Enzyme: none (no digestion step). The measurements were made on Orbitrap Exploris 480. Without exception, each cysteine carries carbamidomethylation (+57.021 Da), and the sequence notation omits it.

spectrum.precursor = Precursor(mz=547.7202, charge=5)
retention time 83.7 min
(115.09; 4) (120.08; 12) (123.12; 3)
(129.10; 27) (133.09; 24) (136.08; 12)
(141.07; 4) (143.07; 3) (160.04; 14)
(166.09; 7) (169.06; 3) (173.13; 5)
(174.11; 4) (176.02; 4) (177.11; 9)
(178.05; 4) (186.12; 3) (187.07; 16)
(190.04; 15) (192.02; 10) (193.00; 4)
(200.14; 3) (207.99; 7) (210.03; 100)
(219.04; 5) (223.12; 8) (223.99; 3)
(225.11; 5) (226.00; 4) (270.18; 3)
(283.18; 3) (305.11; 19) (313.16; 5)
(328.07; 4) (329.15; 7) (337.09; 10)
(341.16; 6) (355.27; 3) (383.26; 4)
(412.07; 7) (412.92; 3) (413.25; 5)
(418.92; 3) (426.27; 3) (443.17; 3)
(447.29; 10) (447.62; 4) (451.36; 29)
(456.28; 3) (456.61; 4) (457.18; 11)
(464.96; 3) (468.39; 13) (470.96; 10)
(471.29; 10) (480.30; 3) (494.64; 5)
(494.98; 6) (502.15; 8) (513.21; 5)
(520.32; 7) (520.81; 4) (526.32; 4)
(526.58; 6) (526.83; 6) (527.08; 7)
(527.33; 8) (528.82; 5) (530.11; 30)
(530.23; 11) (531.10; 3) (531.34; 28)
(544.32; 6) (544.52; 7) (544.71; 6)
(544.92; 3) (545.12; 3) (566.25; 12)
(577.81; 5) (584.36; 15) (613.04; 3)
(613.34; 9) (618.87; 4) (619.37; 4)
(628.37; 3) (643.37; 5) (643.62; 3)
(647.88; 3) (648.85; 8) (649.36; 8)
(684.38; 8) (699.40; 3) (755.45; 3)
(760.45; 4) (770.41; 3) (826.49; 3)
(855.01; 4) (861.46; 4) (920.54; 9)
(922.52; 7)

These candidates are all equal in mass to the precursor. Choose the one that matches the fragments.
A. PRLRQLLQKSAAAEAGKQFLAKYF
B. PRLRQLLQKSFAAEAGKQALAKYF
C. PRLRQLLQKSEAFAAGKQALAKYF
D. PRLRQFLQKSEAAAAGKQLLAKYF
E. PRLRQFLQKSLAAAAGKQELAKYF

Answer: E

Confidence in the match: 99%
Fragment matches: 166.09 (y1); 329.15 (y2); 770.41 (y6); 577.81 (y10^2+); 613.34 (y11^2+); 648.85 (y12^2+); 684.38 (y13^2+); 456.28 (b7^2+); 520.32 (b8^2+); 584.36 (b9^2+); 418.92 (b10^3+); 456.61 (b11^3+); 480.30 (b12^3+); 755.45 (b13^2+); 826.49 (b15^2+); 855.01 (b16^2+); 613.04 (b17^3+); 447.29 (b7-H2O^2+); 618.87 (b10-H2O^2+); 619.37 (b10-NH3^2+); 544.32 (p-NH3^5+); 120.08 (imm F); 136.08 (imm Y); 544.52 (p-NH3^5+ iso1); 544.71 (p-NH3^5+ iso2); 544.92 (p-NH3^5+ iso3); 649.36 (y12^2+ iso1)